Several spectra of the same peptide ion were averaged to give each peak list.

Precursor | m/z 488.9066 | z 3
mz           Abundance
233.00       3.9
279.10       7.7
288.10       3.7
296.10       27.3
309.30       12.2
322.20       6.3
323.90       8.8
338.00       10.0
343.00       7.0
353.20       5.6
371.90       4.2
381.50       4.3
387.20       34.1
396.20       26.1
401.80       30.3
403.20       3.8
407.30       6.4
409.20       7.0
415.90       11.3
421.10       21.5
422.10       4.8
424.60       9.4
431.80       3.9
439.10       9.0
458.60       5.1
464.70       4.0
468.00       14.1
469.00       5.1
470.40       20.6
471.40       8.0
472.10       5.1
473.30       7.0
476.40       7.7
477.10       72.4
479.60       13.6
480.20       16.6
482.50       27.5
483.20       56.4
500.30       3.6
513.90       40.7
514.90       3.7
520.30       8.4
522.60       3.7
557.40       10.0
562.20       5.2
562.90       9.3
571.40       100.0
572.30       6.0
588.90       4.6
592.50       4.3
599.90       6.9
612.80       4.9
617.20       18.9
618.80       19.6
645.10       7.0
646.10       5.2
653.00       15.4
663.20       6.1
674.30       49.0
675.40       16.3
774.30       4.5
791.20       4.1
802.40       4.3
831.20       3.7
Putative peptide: C[+57.0215]YDSHKGPVVFR
Confidence: confident, 99%
Chemical formula: C65H97N19O18S; Calculated mass: 1463.6980 Da; Matched intensity: 61%; Bonds covered: 10 of 11; Residues the ladder does not order: F11-R12
Ion assignments: 296.10 -> a2, 309.30 -> y5++, 322.20 -> y2, 323.90 -> b2, 338.00 -> y6++, 387.20 -> b6-H2O++, 396.20 -> b6++, 401.80 -> y7++, 421.10 -> y3, 422.10 -> y3 13C, 424.60 -> b7++, 439.10 -> b3, 470.40 -> y8++, 483.20 -> precursor-H2O+++, 513.90 -> y9++, 520.30 -> y4, 522.60 -> b9++, 571.40 -> y10++, 617.20 -> y5, 645.10 -> b5-H2O, 653.00 -> y11++, 663.20 -> b5, 674.30 -> y6, 675.40 -> y6 13C, 791.20 -> b6, 802.40 -> y7

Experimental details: The sample is from Escherichia coli. Tandem mass spectra were obtained by CID. Fragments were measured at unit resolution, so match them within 0.5 m/z.